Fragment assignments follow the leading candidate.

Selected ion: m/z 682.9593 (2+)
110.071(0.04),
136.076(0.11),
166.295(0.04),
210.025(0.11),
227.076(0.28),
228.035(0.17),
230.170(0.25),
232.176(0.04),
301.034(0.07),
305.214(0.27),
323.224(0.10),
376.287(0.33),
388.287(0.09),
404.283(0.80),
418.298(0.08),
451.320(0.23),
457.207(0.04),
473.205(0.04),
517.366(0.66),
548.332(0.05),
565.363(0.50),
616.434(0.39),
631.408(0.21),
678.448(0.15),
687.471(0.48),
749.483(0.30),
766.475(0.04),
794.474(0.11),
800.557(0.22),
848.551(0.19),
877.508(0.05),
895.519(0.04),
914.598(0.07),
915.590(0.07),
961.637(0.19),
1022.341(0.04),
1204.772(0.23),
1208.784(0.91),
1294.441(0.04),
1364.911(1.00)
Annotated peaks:
305.214,intact tag
376.287,a1
404.283,b1
451.320,y1
517.366,b2
548.332,y2-NH3
565.363,y2
616.434,b3
678.448,y3
687.471,b4
749.483,y4
800.557,b5
848.551,y5
914.598,b6
961.637,y6
1364.911,precursor
Peptide matches: {"[+304.2071]-VIVAINK[+304.2071]": "very strong"}
Modifications: a TMTpro tag on the N-terminus and a TMTpro tag on K7; Calculated monoisotopic mass: 1363.9048 Da; Matched intensity: 65%; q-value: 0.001; Neutral mass: 1363.904 Da; Residues whose order the peaks leave open: none

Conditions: enzyme=trypsin. The measurements were made on Orbitrap Exploris 480. The peak lists were processed by MaxQuant, which moves fragments of known charge to their 1+ m/z.